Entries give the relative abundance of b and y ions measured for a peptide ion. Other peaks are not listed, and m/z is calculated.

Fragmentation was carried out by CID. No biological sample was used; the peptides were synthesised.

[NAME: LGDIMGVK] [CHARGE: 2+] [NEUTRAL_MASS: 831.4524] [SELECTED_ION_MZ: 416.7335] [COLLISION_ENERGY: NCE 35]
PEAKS
peak 147.113 0.06 <y_1>
peak 171.113 0.22 <b_2>
peak 217.625 0.01 <y_4^2>
peak 246.181 0.02 <y_2>
peak 286.140 0.18 <b_3>
peak 303.203 0.18 <y_3>
peak 331.681 0.03 <y_6^2>
peak 360.191 0.03 <y_7^2>
peak 399.224 0.24 <b_4>
peak 434.243 0.24 <y_4>
peak 530.264 0.08 <b_5>
peak 547.327 0.18 <y_5>
peak 587.286 0.02 <b_6>
peak 662.354 0.81 <y_6>
peak 686.354 0.33 <b_7>
peak 719.376 1.00 <y_7>

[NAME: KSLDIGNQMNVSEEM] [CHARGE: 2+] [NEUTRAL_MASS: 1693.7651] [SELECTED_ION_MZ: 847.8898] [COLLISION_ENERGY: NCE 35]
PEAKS
peak 279.101 0.08 <y_2>
peak 329.218 0.03 <b_3>
peak 364.701 0.02 <b_7^2>
peak 408.144 0.07 <y_3>
peak 428.730 0.02 <b_8^2>
peak 444.245 0.09 <b_4>
peak 494.250 0.03 <b_9^2>
peak 495.176 0.20 <y_4>
peak 551.271 0.03 <b_10^2>
peak 557.329 0.26 <b_5>
peak 594.244 0.09 <y_5>
peak 600.806 0.07 <b_11^2>
peak 614.351 0.07 <b_6>
peak 644.322 0.07 <b_12^2>
peak 708.287 0.24 <y_6>
peak 708.843 0.18 <b_13^2>
peak 728.394 0.11 <b_7>
peak 773.364 0.91 <b_14^2>
peak 839.327 0.29 <y_7>
peak 856.452 0.21 <b_8>
peak 967.386 0.08 <y_8>
peak 987.493 0.25 <b_9>
peak 1081.429 0.08 <y_9>
peak 1101.536 0.27 <b_10>
peak 1138.450 0.28 <y_10>
peak 1200.604 1.00 <b_11>
peak 1251.534 0.11 <y_11>
peak 1287.636 0.19 <b_12>
peak 1366.561 0.07 <y_12>
peak 1416.679 0.30 <b_13>
peak 1479.645 0.02 <y_13>

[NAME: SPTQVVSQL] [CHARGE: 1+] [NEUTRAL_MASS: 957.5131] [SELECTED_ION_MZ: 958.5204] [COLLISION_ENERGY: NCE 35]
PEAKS
peak 414.198 0.14 <b_4>
peak 446.261 0.02 <y_4>
peak 513.267 0.53 <b_5>
peak 545.329 0.05 <y_5>
peak 612.335 0.96 <b_6>
peak 673.388 0.06 <y_6>
peak 699.367 0.25 <b_7>
peak 774.436 0.09 <y_7>
peak 827.426 1.00 <b_8>
peak 871.488 0.01 <y_8>

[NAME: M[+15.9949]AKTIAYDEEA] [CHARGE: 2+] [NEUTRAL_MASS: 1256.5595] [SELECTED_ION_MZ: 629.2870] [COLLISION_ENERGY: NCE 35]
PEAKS
peak 219.098 0.04 <y_2>
peak 347.175 0.01 <b_3>
peak 348.140 0.02 <y_3>
peak 398.207 0.02 <b_7^2>
peak 448.222 0.02 <b_4>
peak 463.167 0.10 <y_4>
peak 520.251 0.22 <y_9^2>
peak 561.307 0.11 <b_5>
peak 584.763 1.00 <b_10^2>
peak 697.268 0.05 <y_6>
peak 795.407 0.28 <b_7>
peak 810.352 0.02 <y_7>
peak 910.434 0.11 <b_8>
peak 911.399 0.06 <y_8>
peak 1039.494 0.19 <y_9>

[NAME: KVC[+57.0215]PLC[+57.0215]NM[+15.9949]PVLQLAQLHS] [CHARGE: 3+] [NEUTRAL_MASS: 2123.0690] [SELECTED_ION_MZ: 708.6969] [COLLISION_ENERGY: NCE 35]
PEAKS
peak 243.109 0.09 <y_2>
peak 388.201 0.18 <b_3>
peak 484.251 0.18 <y_4>
peak 485.254 0.09 <b_4>
peak 510.227 0.45 <b_8^2>
peak 553.322 0.27 <y_10^2>
peak 555.289 0.55 <y_5>
peak 558.754 0.18 <b_9^2>
peak 598.338 0.18 <b_5>
peak 608.288 0.64 <b_10^2>
peak 626.840 0.18 <y_11^2>
peak 664.830 0.64 <b_11^2>
peak 668.373 0.73 <y_6>
peak 683.861 1.00 <y_12^2>
peak 728.859 0.18 <b_12^2>
peak 758.369 0.09 <b_6>
peak 785.401 0.64 <b_13^2>
peak 796.431 0.36 <y_7>
peak 820.920 0.55 <b_14^2>
peak 868.945 0.45 <y_15^2>
peak 872.412 0.18 <b_7>
peak 884.949 0.27 <b_15^2>
peak 909.515 0.64 <y_8>
peak 941.491 0.45 <b_16^2>
peak 948.960 0.18 <y_16^2>
peak 998.494 0.36 <y_17^2>
peak 1010.020 0.18 <b_17^2>
peak 1019.447 0.18 <b_8>
peak 1105.636 0.27 <y_10>
peak 1215.568 0.09 <b_10>

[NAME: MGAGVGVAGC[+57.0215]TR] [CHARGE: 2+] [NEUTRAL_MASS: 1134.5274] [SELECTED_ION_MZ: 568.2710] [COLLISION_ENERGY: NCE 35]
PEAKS
peak 189.069 0.01 <b_2>
peak 260.106 0.04 <b_3>
peak 276.167 0.02 <y_2>
peak 317.128 0.05 <b_4>
peak 332.166 0.02 <y_6^2>
peak 416.196 0.31 <b_5>
peak 436.197 0.05 <y_3>
peak 438.721 0.03 <y_9^2>
peak 473.218 0.06 <b_6>
peak 474.240 0.07 <y_10^2>
peak 493.219 0.37 <y_4>
peak 502.751 0.03 <y_11^2>
peak 564.256 0.22 <y_5>
peak 643.323 0.12 <b_8>
peak 663.324 0.11 <y_6>
peak 700.345 0.02 <b_9>
peak 720.346 1.00 <y_7>
peak 819.414 0.07 <y_8>
peak 860.375 0.02 <b_10>
peak 876.436 0.09 <y_9>
peak 947.473 0.02 <y_10>
peak 961.423 0.02 <b_11>
peak 1004.494 0.03 <y_11>

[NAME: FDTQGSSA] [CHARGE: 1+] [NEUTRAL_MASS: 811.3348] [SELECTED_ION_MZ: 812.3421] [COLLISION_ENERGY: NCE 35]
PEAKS
peak 263.103 0.03 <b_2>
peak 264.119 0.02 <y_3>
peak 321.140 0.03 <y_4>
peak 364.150 0.06 <b_3>
peak 449.199 0.28 <y_5>
peak 492.209 0.36 <b_4>
peak 549.230 0.41 <b_5>
peak 550.247 0.39 <y_6>
peak 636.262 0.72 <b_6>
peak 665.274 0.10 <y_7>
peak 723.294 1.00 <b_7>

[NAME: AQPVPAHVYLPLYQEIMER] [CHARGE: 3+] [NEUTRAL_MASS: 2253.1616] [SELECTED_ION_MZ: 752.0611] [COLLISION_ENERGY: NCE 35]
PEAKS
peak 435.202 0.01 <y_3>
peak 538.798 0.02 <b_10^2>
peak 548.286 0.01 <y_4>
peak 589.797 0.09 <y_9^2>
peak 643.866 0.02 <b_12^2>
peak 677.329 0.02 <y_5>
peak 725.398 0.03 <b_13^2>
peak 789.427 0.02 <b_14^2>
peak 805.387 0.02 <y_6>
peak 853.949 0.02 <b_15^2>
peak 910.491 0.03 <b_16^2>
peak 929.980 0.06 <y_15^2>
peak 968.451 0.02 <y_7>
peak 979.514 0.09 <y_16^2>
peak 1028.040 1.00 <y_17^2>
peak 1040.532 0.01 <b_18^2>
peak 1076.589 0.03 <b_10>
peak 1178.587 0.03 <y_9>

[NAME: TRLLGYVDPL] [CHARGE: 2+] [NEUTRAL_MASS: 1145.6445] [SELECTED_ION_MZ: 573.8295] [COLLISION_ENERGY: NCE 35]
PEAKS
peak 229.155 0.69 <y_2>
peak 258.156 0.02 <b_2>
peak 344.182 0.38 <y_3>
peak 371.240 0.02 <b_3>
peak 443.250 0.07 <y_4>
peak 459.756 0.04 <b_8^2>
peak 484.324 0.15 <b_4>
peak 508.282 0.15 <b_9^2>
peak 541.346 0.05 <b_5>
peak 606.313 0.03 <y_5>
peak 663.335 0.09 <y_6>
peak 704.409 0.16 <b_6>
peak 776.419 0.02 <y_7>
peak 803.477 0.54 <b_7>
peak 889.503 0.03 <y_8>
peak 918.504 1.00 <b_8>

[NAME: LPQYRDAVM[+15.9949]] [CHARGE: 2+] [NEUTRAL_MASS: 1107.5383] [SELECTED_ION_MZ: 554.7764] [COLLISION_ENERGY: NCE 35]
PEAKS
peak 166.053 0.09 <y_1>
peak 211.144 0.03 <b_2>
peak 265.122 0.05 <y_2>
peak 336.159 0.01 <y_3>
peak 339.203 0.02 <b_3>
peak 422.719 0.02 <b_7^2>
peak 449.708 0.07 <y_7^2>
peak 451.186 0.01 <y_4>
peak 472.253 0.08 <b_8^2>
peak 498.234 1.00 <y_8^2>
peak 502.266 0.02 <b_4>
peak 607.287 0.05 <y_5>
peak 658.367 0.03 <b_5>
peak 770.350 0.11 <y_6>
peak 773.394 0.03 <b_6>
peak 844.431 0.07 <b_7>
peak 898.409 0.12 <y_7>
peak 943.500 0.34 <b_8>
peak 995.461 0.02 <y_8>

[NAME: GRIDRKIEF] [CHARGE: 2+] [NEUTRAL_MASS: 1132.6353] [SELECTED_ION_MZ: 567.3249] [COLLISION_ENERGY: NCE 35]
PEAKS
peak 166.086 0.03 <y_1>
peak 214.130 0.03 <b_2>
peak 295.129 0.02 <y_2>
peak 299.675 0.02 <b_5^2>
peak 327.214 0.04 <b_3>
peak 346.708 0.02 <y_5^2>
peak 363.722 0.13 <b_6^2>
peak 404.222 0.04 <y_6^2>
peak 408.213 0.04 <y_3>
peak 420.264 0.18 <b_7^2>
peak 442.241 0.43 <b_4>
peak 460.764 0.03 <y_7^2>
peak 484.785 1.00 <b_8^2>
peak 536.308 0.20 <y_4>
peak 538.814 0.08 <y_8^2>
peak 598.342 0.06 <b_5>
peak 692.409 0.31 <y_5>
peak 807.436 0.03 <y_6>
peak 839.521 0.10 <b_7>
peak 920.520 0.11 <y_7>
peak 968.564 0.08 <b_8>

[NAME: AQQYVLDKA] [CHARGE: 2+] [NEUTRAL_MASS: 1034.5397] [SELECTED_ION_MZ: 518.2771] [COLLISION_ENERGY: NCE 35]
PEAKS
peak 200.103 0.31 <b_2>
peak 218.150 0.10 <y_2>
peak 328.162 0.16 <b_3>
peak 333.177 0.22 <y_3>
peak 418.729 0.06 <y_7^2>
peak 446.261 0.37 <y_4>
peak 473.753 0.23 <b_8^2>
peak 482.759 0.13 <y_8^2>
peak 491.225 0.22 <b_4>
peak 545.329 0.21 <y_5>
peak 590.293 0.67 <b_5>
peak 703.377 0.31 <b_6>
peak 708.393 0.51 <y_6>
peak 818.404 0.35 <b_7>
peak 836.451 1.00 <y_7>
peak 946.499 0.01 <b_8>